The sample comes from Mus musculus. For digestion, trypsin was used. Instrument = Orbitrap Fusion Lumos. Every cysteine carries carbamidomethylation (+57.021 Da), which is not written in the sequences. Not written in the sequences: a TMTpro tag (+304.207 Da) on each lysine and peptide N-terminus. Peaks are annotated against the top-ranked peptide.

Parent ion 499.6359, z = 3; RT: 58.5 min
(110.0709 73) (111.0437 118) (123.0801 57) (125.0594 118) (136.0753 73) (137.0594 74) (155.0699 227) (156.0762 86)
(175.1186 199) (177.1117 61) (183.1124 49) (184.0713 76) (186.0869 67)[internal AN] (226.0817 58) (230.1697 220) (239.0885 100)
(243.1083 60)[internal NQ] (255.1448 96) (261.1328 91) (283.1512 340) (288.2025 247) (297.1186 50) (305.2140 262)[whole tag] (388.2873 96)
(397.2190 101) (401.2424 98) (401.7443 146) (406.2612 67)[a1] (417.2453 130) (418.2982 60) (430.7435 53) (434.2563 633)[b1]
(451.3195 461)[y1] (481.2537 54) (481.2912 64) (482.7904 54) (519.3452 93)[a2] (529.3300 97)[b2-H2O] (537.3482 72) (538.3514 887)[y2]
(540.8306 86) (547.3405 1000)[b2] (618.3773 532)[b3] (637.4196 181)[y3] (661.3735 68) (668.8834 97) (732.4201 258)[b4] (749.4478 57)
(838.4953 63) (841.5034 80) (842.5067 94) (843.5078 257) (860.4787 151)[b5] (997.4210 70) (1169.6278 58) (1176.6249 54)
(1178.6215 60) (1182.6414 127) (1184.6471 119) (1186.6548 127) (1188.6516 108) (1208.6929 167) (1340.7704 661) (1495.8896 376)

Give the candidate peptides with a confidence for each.
ELANQVSK
Estimated confidence: 0.99

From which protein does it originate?
Nucleolar RNA helicase 2 (Ddx21, Q9JIK5), residues 343 to 350.

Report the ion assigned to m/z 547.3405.
m/z 547.3405 = b2; the first 2 residues (EL), charge 1+.